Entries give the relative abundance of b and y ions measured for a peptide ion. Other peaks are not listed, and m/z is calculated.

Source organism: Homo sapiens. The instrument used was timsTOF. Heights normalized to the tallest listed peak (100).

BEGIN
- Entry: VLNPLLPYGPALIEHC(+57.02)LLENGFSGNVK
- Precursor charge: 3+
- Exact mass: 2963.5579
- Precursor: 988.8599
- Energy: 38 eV
- [327.203, 100] [b3]
- [424.255, 36] [b4]
- [504.278, 45] [y5]
- [537.340, 95] [b5]
- [650.424, 95] [b6]
- [858.922, 93] [y15^2]
- [910.540, 93] [b8]
- [951.021, 80] [b17^2]
- [951.453, 37] [y9]
- [999.509, 64] [y18^2]
- [1028.020, 50] [y19^2]
- [1158.078, 59] [y21^2]
- [1214.620, 67] [y22^2]
- [1248.735, 35] [b12]
- [1319.688, 50] [y24^2]
- [1376.710, 70] [y25^2]
END

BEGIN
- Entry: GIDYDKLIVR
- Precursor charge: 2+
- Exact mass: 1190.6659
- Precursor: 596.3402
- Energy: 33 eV
- [274.187, 19] [y2]
- [286.140, 47] [b3]
- [387.271, 41] [y3]
- [449.203, 33] [b4]
- [500.355, 34] [y4]
- [564.230, 19] [b5]
- [628.450, 57] [y5]
- [692.325, 20] [b6]
- [743.477, 100] [y6]
- [805.409, 32] [b7]
- [906.541, 35] [y7]
- [918.493, 13] [b8]
- [1017.562, 29] [b9]
- [1021.568, 36] [y8]
END

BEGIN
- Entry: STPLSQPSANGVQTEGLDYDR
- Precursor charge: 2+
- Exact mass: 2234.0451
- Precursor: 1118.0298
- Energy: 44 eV
- [399.224, 100] [b4]
- [568.236, 52] [y4]
- [614.314, 70] [b6]
- [711.367, 48] [b7]
- [1195.559, 25] [y10]
- [1252.580, 85] [y11]
- [1621.745, 36] [y15]
END

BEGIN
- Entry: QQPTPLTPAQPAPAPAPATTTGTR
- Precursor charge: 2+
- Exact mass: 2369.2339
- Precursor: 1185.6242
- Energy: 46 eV
- [455.225, 63] [b4]
- [636.331, 61] [y6]
- [766.409, 100] [b7]
- [934.499, 75] [b9]
- [972.511, 53] [y10]
- [1062.558, 29] [b10]
- [1604.839, 38] [y17]
END

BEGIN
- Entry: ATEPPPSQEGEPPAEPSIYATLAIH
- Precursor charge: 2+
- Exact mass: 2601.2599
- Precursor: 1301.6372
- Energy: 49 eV
- [554.330, 92] [y5]
- [625.367, 92] [y6]
- [937.426, 100] [b9]
- [1085.599, 64] [y10]
- [1123.490, 65] [b11]
END

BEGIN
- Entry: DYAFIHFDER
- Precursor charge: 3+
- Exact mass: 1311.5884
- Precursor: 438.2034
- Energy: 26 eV
- [304.162, 66] [y2]
- [352.162, 100] [y5^2]
- [408.704, 63] [y6^2]
- [419.188, 79] [y3]
- [482.238, 41] [y7^2]
- [517.756, 93] [y8^2]
- [566.257, 44] [y4]
- [703.316, 82] [y5]
- [816.400, 60] [y6]
- [963.468, 28] [y7]
END

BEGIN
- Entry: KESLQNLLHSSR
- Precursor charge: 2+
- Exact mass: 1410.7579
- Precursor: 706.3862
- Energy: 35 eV
- [349.183, 90] [y3]
- [486.242, 33] [y4]
- [599.326, 100] [y5]
- [826.453, 52] [y7]
- [954.512, 60] [y8]
- [1067.596, 74] [y9]
- [1154.628, 77] [y10]
END

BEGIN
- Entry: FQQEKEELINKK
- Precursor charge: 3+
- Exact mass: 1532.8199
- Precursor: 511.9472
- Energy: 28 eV
- [275.208, 10] [y2]
- [276.134, 24] [b2]
- [308.213, 17] [y5^2]
- [389.251, 23] [y3]
- [404.193, 20] [b3]
- [437.256, 32] [y7^2]
- [460.211, 28] [b7^2]
- [501.303, 24] [y8^2]
- [502.335, 34] [y4]
- [516.753, 18] [b8^2]
- [533.235, 7] [b4]
- [565.824, 28] [y9^2]
- [615.419, 22] [y5]
- [629.854, 100] [y10^2]
- [630.317, 35] [b10^2]
- [661.330, 15] [b5]
- [693.883, 39] [y11^2]
- [694.364, 26] [b11^2]
- [744.461, 25] [y6]
- [790.373, 29] [b6]
- [873.504, 12] [y7]
- [919.416, 19] [b7]
- [1001.599, 13] [y8]
- [1032.500, 7] [b8]
- [1145.584, 19] [b9]
END

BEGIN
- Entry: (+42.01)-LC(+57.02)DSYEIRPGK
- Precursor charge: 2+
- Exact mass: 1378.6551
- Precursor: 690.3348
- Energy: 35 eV
- [301.187, 32] [y3]
- [316.133, 81] [b2]
- [431.159, 80] [b3]
- [457.288, 47] [y4]
- [518.192, 95] [b4]
- [570.372, 92] [y5]
- [681.255, 59] [b5]
- [699.415, 100] [y6]
- [810.297, 70] [b6]
- [862.478, 50] [y7]
- [949.510, 96] [y8]
- [1064.537, 42] [y9]
- [1079.483, 57] [b8]
- [1224.568, 47] [y10]
END